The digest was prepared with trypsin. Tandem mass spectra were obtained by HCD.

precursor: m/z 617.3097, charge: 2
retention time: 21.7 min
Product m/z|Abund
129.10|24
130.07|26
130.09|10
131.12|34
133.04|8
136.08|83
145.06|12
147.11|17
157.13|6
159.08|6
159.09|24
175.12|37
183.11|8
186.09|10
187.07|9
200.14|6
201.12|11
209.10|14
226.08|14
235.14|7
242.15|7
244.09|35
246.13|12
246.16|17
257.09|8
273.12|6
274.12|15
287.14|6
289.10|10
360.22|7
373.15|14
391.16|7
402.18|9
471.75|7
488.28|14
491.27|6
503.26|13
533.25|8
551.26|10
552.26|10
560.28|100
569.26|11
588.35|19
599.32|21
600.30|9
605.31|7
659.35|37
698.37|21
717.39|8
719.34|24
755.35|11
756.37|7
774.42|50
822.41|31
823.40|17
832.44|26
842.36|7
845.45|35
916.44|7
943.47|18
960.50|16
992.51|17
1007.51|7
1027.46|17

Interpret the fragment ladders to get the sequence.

At charge 2+, a precursor m/z of 617.3097 gives a neutral mass of 1232.605 Da.

Reading from the C-terminal end, the y series starts at water plus a proton (19.018):
y1 147.11: +128.09 = K
y3 360.22: +213.11 = a gap consistent with G + R, or N + V
y4 491.27: +131.05 = M
y5 605.31: +114.04 = N
y6 719.34: +114.03 = N
y7 832.44: +113.10 = L/I
y8 960.50: +128.06 = Q
MH+ - last y ion: 273.11 = a gap consistent with C(+57.02) + L/I, or S + W

b series (read from the N-terminus; start 1.007, a proton):
b2 274.12: +273.11 = a gap consistent with C(+57.02) + L/I, or S + W
b3 402.18: +128.06 = Q

Partial sequence: [273.11 Da]QLNNM[213.11 Da]K. Mass does not tell L from I, so L stands for either.

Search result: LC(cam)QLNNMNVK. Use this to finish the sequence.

- LC(cam): calculated 273.115, observed 273.11
- NV: calculated 213.111, observed 213.11
The whole peptide comes to 1232.601 Da, against 1232.605 measured.

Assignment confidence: 99%
Ions assigned:
mz,ion
129.10,y1-H2O
130.09,y1-NH3
133.04,imm C(cam)
147.11,y1
246.13,a2
274.12,b2
360.22,y3
402.18,b3
491.27,y4
552.26,y9-NH3++
605.31,y5
719.34,y6
832.44,y7
943.47,y8-NH3
960.50,y8